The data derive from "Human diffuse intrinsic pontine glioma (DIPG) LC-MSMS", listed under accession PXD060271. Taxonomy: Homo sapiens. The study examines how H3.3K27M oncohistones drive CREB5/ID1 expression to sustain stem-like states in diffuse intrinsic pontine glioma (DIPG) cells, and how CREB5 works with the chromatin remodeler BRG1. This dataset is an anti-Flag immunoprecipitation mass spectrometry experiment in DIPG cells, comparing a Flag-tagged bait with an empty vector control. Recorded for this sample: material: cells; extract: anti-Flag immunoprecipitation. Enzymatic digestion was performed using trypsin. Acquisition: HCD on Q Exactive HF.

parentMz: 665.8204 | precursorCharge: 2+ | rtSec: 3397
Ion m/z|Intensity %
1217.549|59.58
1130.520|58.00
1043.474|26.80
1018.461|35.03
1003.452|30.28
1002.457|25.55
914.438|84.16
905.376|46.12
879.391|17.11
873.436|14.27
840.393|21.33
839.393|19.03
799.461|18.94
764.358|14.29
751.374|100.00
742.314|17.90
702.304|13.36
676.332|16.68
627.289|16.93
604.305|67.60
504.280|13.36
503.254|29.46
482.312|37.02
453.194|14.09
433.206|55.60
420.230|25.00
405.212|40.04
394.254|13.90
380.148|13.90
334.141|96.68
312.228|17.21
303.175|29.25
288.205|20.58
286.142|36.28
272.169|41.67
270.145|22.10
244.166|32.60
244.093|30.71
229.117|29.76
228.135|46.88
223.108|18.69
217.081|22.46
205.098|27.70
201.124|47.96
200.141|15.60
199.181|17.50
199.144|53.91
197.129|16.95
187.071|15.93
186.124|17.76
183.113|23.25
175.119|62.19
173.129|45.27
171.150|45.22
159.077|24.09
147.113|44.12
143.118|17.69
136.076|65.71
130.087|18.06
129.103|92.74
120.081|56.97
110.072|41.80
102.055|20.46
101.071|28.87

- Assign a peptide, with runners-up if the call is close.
  ISSEYFTAEQR, confident

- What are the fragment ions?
  101.071,immonium Q
102.055,immonium E
120.081,immonium F
136.076,immonium Y
173.129,a2
175.119,y1
183.113,b2-H2O
201.124,b2
270.145,b3-H2O
303.175,y2
380.148,internal SEY
503.254,y4
604.305,y5
751.374,y6
914.438,y7
1043.474,y8
1130.520,y9
1217.549,y10

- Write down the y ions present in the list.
  y1, y2, y4, y5, y6, y7, y8, y9 and y10.

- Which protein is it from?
  Plectin (PLEC, Q15149), residues 3394 to 3404.